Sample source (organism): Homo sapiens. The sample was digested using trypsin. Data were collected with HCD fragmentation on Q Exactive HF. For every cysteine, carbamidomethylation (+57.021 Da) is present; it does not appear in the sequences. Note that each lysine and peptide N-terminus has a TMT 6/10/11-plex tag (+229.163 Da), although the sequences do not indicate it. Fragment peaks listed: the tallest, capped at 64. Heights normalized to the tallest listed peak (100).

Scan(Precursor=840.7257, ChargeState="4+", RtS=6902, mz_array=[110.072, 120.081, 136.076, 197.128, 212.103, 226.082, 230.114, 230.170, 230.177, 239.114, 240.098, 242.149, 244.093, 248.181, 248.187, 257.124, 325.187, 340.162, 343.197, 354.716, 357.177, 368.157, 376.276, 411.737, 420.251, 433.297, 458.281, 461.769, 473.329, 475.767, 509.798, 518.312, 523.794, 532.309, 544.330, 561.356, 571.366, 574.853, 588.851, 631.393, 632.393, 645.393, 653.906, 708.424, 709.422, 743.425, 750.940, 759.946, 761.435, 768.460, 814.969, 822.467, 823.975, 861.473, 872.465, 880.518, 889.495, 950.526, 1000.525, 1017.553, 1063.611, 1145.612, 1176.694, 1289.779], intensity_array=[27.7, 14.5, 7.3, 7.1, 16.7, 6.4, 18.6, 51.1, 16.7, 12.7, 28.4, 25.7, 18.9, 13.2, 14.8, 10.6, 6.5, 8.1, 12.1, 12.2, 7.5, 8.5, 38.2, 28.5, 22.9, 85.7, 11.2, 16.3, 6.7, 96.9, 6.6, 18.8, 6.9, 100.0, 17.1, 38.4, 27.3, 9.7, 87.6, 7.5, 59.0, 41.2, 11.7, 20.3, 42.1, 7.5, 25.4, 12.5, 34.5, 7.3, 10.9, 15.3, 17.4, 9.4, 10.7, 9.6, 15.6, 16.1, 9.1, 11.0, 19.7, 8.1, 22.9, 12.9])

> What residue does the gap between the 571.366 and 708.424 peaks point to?
The interval measures 137.058 and matches histidine (H), residue mass 137.059.

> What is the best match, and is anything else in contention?
- EVLHNQLLLQTQLVDQLQQQEAQGK, probability 99%

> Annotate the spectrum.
{"y1": 376.28, "y2": 433.30, "y3": 561.36, "y4": 632.39, "y5": 761.44, "y6": 889.50, "y7": 1017.55, "y8": 1145.61, "b2": 458.28, "b3": 571.37, "b4": 708.42, "b4²⁺": 354.72, "b5": 822.47, "b5²⁺": 411.74, "b6": 950.53, "b6²⁺": 475.77, "b7": 1063.61, "b7²⁺": 532.31, "b8": 1176.69, "b8²⁺": 588.85, "b9": 1289.78, "b9²⁺": 645.39, "b10²⁺": 709.42, "b11²⁺": 759.95, "b12²⁺": 823.98, "b13²⁺": 880.52, "y3-NH3": 544.33, "y5-H2O": 743.43, "y6-NH3": 872.47, "y7-NH3": 1000.53, "b7-NH3²⁺": 523.79, "b11-H2O²⁺": 750.94, "b12-H2O²⁺": 814.97, "int. QT-H2O": 212.10, "int. QT": 230.11, "int. QL": 242.15, "int. DQ": 244.09, "int. QQ": 257.12, "int. LQT-H2O": 325.19, "int. LQT": 343.20, "int. DQL": 357.18, "Imm-H": 110.07, "cleaved tag": 230.17}

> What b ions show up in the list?
b2, b3, b4, b5, b6, b7, b8, b9, b10, b11, b12 and b13.